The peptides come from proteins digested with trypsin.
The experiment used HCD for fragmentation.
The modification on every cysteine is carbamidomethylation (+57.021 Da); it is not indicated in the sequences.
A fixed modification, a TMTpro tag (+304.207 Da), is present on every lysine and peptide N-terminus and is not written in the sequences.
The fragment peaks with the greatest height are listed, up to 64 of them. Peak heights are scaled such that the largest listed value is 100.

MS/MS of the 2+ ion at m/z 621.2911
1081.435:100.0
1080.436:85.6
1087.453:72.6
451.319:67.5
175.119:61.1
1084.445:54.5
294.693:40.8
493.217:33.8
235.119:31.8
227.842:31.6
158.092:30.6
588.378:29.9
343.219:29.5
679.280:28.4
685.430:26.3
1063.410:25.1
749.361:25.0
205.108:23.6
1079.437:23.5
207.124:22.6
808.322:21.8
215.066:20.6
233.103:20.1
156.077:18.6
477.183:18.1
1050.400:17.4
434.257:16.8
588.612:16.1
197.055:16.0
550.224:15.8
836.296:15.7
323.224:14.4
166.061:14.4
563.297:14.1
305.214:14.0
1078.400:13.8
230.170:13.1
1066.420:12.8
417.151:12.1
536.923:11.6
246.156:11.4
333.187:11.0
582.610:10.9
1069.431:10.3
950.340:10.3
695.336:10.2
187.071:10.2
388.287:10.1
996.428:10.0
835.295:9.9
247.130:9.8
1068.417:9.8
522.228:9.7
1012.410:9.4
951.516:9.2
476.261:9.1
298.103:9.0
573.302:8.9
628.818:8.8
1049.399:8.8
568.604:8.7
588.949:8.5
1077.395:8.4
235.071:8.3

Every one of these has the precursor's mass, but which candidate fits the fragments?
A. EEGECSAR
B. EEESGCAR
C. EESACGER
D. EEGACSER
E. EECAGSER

A, EEGECSAR. Matched b and y fragment ions: 10 for A, 7 for B, 5 for C, 5 for D and 5 for E.

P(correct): 99%
Explained peaks:
- y1-NH3, 158.09
- y1, 175.12
- y2, 246.16
- cleaved tag, 305.21
- y3, 333.19
- b1, 434.26
- y4, 493.22
- b2, 563.30
- y6, 679.28
- b4, 749.36
- y7, 808.32
- b6, 996.43